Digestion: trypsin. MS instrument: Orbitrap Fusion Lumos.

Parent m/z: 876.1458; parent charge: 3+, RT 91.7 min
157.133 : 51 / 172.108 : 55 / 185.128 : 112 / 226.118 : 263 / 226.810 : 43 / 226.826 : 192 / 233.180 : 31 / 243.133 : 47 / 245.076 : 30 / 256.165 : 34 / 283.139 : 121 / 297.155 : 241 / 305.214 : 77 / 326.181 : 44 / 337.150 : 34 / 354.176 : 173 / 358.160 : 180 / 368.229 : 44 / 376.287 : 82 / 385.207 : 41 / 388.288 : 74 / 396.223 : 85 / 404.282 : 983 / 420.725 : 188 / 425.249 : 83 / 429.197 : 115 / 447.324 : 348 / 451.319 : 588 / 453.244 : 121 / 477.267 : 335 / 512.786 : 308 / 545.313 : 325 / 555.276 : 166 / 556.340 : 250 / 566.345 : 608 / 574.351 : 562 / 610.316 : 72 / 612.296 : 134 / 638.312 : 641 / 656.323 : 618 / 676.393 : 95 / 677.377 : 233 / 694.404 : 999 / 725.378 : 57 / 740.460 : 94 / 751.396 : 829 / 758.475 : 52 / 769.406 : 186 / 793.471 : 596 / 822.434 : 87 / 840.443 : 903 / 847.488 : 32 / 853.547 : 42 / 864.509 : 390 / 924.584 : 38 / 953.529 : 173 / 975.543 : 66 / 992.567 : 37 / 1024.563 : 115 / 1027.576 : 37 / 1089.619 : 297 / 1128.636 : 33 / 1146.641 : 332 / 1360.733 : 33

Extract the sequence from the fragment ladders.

The uncharged mass of the precursor at m/z 876.1458 (3+) is 2625.416 Da.

y series from the C-terminal end, starting value H2O + H+ (19.018):
y1 451.319: +432.301 = K(+304.21)
y2 566.345: +115.026 = D
y3 694.404: +128.059 = Q
y4 793.471: +99.067 = V
y5 864.509: +71.038 = A
y6 992.567: +128.058 = Q
y7 1089.619: +97.052 = P
y8 1146.641: +57.022 = G
y10 1360.733: +214.092 = a gap, perhaps D + V
What is left from the last y ion to MH+: 1265.69 = a stretch of undetermined residues

b series, read from the N-terminus, starting from a proton (1.007):
b1 404.282: +403.275 = V with the terminal +304.21
b2 555.276: +150.994 = C(+47.98)
b3 656.323: +101.047 = T
b4 769.406: +113.083 = L/I
b5 840.443: +71.037 = A
b6 953.529: +113.086 = L/I
b7 1024.563: +71.034 = A

Between the cleavages of b 1024.563 and y 1360.733, by the precursor mass: 242.13 = a gap, perhaps E + L/I

Together the steps give [+304.2071]-VC[+47.9847]TLALA[242.13 Da][214.092 Da]GPQAVQDK[+304.2071], with each open stretch written as its mass. Read L as L or I.

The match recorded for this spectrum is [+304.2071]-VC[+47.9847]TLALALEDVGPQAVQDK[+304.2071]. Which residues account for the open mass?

242.13 = LE (calculated 242.127)
214.092 = DV (calculated 214.095)
The peptide's calculated mass is 2625.418 Da.

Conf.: strong, 90%
Explained peaks:
y_1	451.319
y_2	566.345
y_3	694.404
y_4	793.471
y_5	864.509
y_6	992.567
y_7	1089.619
y_7++	545.313
y_8	1146.641
y_10	1360.733
b_1	404.282
b_2	555.276
b_3	656.323
b_4	769.406
b_5	840.443
b_6	953.529
b_7	1024.563
y_3-H2O	676.393
y_3-NH3	677.377
y_5-NH3	847.488
y_6-NH3	975.543
y_8-H2O	1128.636
y_17-H2O++	1027.576
b_3-H2O	638.312
b_4-H2O	751.396
b_5-H2O	822.434
a_1	376.287
int. LA-CO	157.133
int. LA	185.128
int. PQ	226.118
int. LE	243.133
int. ED	245.076
int. ALA	256.165
int. GPQ	283.139
int. PQA	297.155
int. GPQA	354.176
int. LED	358.160
int. PQAV	396.223
int. ALED	429.197
intact tag	305.214